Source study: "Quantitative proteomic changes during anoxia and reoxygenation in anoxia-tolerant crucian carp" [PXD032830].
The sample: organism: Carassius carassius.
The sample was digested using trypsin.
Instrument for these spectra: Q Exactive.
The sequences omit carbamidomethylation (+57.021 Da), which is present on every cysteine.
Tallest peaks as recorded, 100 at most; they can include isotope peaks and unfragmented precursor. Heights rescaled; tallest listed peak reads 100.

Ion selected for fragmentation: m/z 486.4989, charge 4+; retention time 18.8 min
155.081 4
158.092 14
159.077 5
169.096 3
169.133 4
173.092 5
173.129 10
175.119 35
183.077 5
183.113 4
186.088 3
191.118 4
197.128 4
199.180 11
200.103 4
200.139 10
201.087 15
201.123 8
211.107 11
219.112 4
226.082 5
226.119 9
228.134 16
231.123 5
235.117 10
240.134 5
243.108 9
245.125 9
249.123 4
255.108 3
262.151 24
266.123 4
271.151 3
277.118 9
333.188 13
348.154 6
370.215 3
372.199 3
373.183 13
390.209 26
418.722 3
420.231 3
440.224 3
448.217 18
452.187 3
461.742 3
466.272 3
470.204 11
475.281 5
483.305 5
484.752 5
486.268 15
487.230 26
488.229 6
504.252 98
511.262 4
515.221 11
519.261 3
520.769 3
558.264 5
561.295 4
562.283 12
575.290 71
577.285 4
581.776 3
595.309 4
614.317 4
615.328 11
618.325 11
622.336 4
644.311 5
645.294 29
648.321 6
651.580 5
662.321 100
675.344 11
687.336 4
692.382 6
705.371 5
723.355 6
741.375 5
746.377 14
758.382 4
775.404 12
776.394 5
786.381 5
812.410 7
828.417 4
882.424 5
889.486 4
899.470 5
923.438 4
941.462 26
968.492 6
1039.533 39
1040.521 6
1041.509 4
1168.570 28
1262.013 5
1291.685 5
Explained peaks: 175.119 = y1 +R, 262.151 = y2 +S, 390.209 = y3 +Q, 504.252 = y4 +N, 575.290 = y5 +A, 662.321 = y6 +S, 775.404 = y7 +L, 228.134 = b2 +VQ, 692.382 = b6, 420.231 = b7 2+ +F, 968.492 = b8 +E, 484.752 = b8 2+, 1039.533 = b9 +A, 1168.570 = b10 +E, 158.092 = y1-NH3, 245.125 = y2-NH3, 372.199 = y3-H2O, 373.183 = y3-NH3, 558.264 = y5-NH3, 644.311 = y6-H2O, 645.294 = y6-NH3, 758.382 = y7-NH3, 211.107 = b2-NH3, 475.281 = b4-H2O, 511.262 = b9-H2O 2+, 200.139 = a2, 159.077 = int SA, 173.092 = int EA-CO, 173.129 = int LS-CO, 183.077 = int EA-H2O, 183.113 = int LS-H2O, 186.088 = int AN, 191.118 = int AF-CO, 200.103 = int QA, 201.087 = int EA, 201.123 = int LS, 219.112 = int AF, 243.108 = int NQ, 249.123 = int FE-CO, 266.123 = int HQ, 277.118 = int FE, 348.154 = int AFE
Candidates:
#1 VQKHQAFEAELSANQSR 0.99
Elemental formula: C82H131N27O28 | Error: +0.4 ppm | Bonds covered: 12 of 16